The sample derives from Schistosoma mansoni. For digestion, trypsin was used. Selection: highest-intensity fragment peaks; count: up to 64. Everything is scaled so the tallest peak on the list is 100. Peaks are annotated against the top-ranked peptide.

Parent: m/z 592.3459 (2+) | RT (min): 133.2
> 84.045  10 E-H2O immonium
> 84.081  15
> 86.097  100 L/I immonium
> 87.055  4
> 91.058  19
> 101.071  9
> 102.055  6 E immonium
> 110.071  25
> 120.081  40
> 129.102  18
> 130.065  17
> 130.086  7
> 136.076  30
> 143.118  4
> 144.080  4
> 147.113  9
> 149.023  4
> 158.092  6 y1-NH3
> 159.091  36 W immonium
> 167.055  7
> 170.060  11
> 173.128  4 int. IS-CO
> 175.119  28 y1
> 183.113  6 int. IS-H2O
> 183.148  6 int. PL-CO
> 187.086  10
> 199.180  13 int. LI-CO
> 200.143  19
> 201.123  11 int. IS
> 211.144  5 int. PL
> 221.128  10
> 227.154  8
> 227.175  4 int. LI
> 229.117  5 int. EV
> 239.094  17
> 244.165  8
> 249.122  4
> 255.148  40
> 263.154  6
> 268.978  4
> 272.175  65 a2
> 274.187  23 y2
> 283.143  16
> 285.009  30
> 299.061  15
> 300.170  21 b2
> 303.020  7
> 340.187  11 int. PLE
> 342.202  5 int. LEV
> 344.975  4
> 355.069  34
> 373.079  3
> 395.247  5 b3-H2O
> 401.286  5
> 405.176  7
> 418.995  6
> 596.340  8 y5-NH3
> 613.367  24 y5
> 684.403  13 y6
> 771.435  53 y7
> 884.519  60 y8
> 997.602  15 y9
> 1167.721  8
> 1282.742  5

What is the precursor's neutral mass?
Result 1182.677 Da; calc: (m/z − 1.00728) × 2.

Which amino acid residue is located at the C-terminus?
Arginine [R].

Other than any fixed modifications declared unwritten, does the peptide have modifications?
No, none to report.

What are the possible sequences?
WLISAPLEVR, probability 99%

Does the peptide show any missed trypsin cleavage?
Zero.

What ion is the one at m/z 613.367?
That's y5 at m/z 613.367, in other words the last 5 residues (PLEVR), charge 1+.